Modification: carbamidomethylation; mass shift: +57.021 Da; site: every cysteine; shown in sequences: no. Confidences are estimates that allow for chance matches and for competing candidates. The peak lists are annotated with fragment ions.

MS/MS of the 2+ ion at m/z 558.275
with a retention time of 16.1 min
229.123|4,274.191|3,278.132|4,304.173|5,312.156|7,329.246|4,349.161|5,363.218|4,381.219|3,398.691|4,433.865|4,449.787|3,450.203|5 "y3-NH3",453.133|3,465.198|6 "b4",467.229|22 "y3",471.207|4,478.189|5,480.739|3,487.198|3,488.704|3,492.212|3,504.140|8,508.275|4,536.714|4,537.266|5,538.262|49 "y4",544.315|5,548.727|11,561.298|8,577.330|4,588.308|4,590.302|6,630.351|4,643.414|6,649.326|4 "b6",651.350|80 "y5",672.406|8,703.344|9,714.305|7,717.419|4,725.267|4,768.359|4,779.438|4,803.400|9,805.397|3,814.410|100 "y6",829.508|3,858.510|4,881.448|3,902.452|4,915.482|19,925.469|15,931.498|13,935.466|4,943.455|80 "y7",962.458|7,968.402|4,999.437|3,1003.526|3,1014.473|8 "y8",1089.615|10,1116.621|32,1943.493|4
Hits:
#1 TAEYLAYER	99%
Modifications: none | Molecular formula: C50H74N12O17 | Theoretical neutral mass: 1114.5295 Da | Cleavages seen: 6 of 8 | Observed mass: 1114.535 Da | Residues whose order the peaks leave open: Y7-R9

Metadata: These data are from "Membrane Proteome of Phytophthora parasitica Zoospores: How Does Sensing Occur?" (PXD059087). The sample was taken from Phytophthora nicotianae. Sample conditions: material: zoospore flagella membrane fraction; time: zoospore stage; medium: V8 liquid medium, then 2% water agar for 7 days, zoospores released in water; extract: membrane-enriched (Mem-PER), SDS-PAGE gel band in-gel tryptic digest. The proteins had been digested by trypsin. The peptides were measured on timsTOF Pro.